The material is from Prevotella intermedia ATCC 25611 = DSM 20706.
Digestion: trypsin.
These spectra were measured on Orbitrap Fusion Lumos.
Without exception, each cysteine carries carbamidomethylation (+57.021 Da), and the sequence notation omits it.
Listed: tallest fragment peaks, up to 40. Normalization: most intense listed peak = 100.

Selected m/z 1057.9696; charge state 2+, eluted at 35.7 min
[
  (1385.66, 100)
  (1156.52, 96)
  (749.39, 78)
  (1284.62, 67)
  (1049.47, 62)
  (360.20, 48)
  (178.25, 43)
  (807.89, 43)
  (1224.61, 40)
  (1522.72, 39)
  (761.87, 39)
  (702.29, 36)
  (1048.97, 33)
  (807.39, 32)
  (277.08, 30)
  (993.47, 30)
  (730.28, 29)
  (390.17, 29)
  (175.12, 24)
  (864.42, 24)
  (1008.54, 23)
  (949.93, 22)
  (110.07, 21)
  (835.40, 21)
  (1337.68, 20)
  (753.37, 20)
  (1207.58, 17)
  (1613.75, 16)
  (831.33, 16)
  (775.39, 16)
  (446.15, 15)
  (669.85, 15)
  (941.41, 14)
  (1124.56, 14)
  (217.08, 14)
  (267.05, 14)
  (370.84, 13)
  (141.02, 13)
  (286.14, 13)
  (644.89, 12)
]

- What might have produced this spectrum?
  SENDFHTKYEDFLEGQR
Chance of being right: 99%

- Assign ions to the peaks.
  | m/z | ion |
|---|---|
| 110.07 | immonium H |
| 175.12 | y1 |
| 217.08 | b2 |
| 360.20 | y3 |
| 446.15 | b4 |
| 702.29 | a6 |
| 730.28 | b6 |
| 749.39 | y6 |
| 761.87 | y12^2 |
| 831.33 | b7 |
| 835.40 | y13^2 |
| 864.42 | y7 |
| 941.41 | b8-H2O |
| 949.93 | y15^2 |
| 993.47 | y8 |
| 1048.97 | p-H2O^2 |
| 1049.47 | p-NH3^2 |
| 1156.52 | y9 |
| 1284.62 | y10 |
| 1385.66 | y11 |
| 1522.72 | y12 |

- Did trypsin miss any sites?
  1 skipped, after K8.